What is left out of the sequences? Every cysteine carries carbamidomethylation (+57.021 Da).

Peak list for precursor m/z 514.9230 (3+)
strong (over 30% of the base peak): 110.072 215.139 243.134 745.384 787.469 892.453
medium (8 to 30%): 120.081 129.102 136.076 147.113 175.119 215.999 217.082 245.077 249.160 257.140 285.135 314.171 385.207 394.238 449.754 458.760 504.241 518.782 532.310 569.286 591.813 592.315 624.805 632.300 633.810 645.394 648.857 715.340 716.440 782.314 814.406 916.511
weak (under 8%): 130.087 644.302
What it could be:
#1 IYESHVGISSHEGK (confidence 0.90)
Modifications: none; Calculated monoisotopic mass: 1541.7474 Da; Precursor error: -0.2 ppm; Intensity explained: 24%; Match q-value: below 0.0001
Ion assignments: 110.072 [immonium H] | 129.102 [y1-H2O] | 130.087 [y1-NH3] | 136.076 [immonium Y] | 147.113 [y1] | 249.160 [a2] | 569.286 [y11++] | 624.805 [y12-H2O++] | 633.810 [y12++] | 644.302 [y6] | 715.340 [y13++] | 814.406 [y8]
Looks chimeric with: LEAALGEAKK (2+, m/z 515.30): 243.134 [b2] | 314.171 [b3] | 385.207 [b4] | 532.310 [y5] | 645.394 [y6] | 787.469 [y8] | 916.511 [y9]

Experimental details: Derived from Mus musculus. Recorded for this sample: genotype: wild type; health: healthy. The protease used was trypsin. For these measurements the instrument was Q Exactive HF-X and fragmentation was done by HCD.